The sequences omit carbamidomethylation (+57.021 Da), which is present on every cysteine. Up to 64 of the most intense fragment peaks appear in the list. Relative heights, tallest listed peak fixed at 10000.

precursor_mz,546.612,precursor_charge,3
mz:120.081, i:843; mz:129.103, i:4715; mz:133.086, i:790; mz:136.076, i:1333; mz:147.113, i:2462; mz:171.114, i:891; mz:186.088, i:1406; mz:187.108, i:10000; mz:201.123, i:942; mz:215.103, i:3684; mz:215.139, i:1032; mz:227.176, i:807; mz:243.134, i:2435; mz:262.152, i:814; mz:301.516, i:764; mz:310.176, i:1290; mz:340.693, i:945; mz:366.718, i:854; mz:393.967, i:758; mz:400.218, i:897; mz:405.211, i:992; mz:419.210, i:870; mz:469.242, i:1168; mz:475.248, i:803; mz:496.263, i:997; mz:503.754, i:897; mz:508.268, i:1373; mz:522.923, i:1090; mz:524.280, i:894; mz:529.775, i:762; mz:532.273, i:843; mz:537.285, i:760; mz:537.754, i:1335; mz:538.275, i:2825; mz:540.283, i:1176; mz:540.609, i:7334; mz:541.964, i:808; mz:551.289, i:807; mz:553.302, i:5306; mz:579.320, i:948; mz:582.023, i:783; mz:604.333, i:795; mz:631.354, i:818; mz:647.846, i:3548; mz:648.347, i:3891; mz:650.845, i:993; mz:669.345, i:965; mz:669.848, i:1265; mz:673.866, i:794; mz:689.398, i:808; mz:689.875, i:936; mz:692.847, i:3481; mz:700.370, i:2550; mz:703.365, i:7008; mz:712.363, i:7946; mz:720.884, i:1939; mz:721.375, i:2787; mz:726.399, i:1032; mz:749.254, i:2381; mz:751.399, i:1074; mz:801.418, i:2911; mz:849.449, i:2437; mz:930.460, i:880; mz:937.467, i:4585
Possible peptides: {"N[Deamidated]VEHKVETFSGVYK": "99%"}
Molecular formula: C74H112N18O24 | From protein: Small ribosomal subunit protein eS7 (RPS7, P62081) | Location: 165-178 | Order not shown by the fragments: K5-V6, S10-V12
Fragment ions:
mz:120.081, i:843, annotation:imm. F; mz:129.103, i:4715, annotation:y(1)-H2O; mz:133.086, i:790, annotation:unknown; mz:136.076, i:1333, annotation:imm. Y; mz:147.113, i:2462, annotation:y(1); mz:171.114, i:891, annotation:unknown; mz:186.088, i:1406, annotation:unknown; mz:187.108, i:10000, annotation:a(2); mz:201.123, i:942, annotation:unknown; mz:215.103, i:3684, annotation:b(2); mz:215.139, i:1032, annotation:unknown; mz:227.176, i:807, annotation:unknown; mz:243.134, i:2435, annotation:unknown; mz:262.152, i:814, annotation:unknown; mz:301.516, i:764, annotation:unknown; mz:310.176, i:1290, annotation:y(2); mz:340.693, i:945, annotation:unknown; mz:366.718, i:854, annotation:unknown; mz:393.967, i:758, annotation:unknown; mz:400.218, i:897, annotation:unknown; mz:405.211, i:992, annotation:unknown; mz:419.210, i:870, annotation:b(7)²⁺; mz:469.242, i:1168, annotation:unknown; mz:475.248, i:803, annotation:y(12)³⁺; mz:496.263, i:997, annotation:unknown; mz:503.754, i:897, annotation:unknown; mz:508.268, i:1373, annotation:y(13)³⁺; mz:522.923, i:1090, annotation:unknown; mz:524.280, i:894, annotation:unknown; mz:529.775, i:762, annotation:unknown; mz:532.273, i:843, annotation:unknown; mz:537.285, i:760, annotation:unknown; mz:537.754, i:1335, annotation:unknown; mz:538.275, i:2825, annotation:unknown; mz:540.283, i:1176, annotation:unknown; mz:540.609, i:7334, annotation:precursor-H2O³⁺; mz:541.964, i:808, annotation:unknown; mz:551.289, i:807, annotation:unknown; mz:553.302, i:5306, annotation:y(5); mz:579.320, i:948, annotation:y(10)²⁺; mz:582.023, i:783, annotation:unknown; mz:604.333, i:795, annotation:unknown; mz:631.354, i:818, annotation:unknown; mz:647.846, i:3548, annotation:y(11)²⁺; mz:648.347, i:3891, annotation:y(11)²⁺ 13C; mz:650.845, i:993, annotation:unknown; mz:669.345, i:965, annotation:unknown; mz:669.848, i:1265, annotation:unknown; mz:673.866, i:794, annotation:unknown; mz:689.398, i:808, annotation:unknown; mz:689.875, i:936, annotation:unknown; mz:692.847, i:3481, annotation:unknown; mz:700.370, i:2550, annotation:y(6); mz:703.365, i:7008, annotation:y(12)-H2O²⁺; mz:712.363, i:7946, annotation:y(12)²⁺; mz:720.884, i:1939, annotation:unknown; mz:721.375, i:2787, annotation:unknown; mz:726.399, i:1032, annotation:unknown; mz:749.254, i:2381, annotation:unknown; mz:751.399, i:1074, annotation:unknown; mz:801.418, i:2911, annotation:y(7); mz:849.449, i:2437, annotation:unknown; mz:930.460, i:880, annotation:y(8); mz:937.467, i:4585, annotation:unknown

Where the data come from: This one is from Homo sapiens. Fragmented by HCD.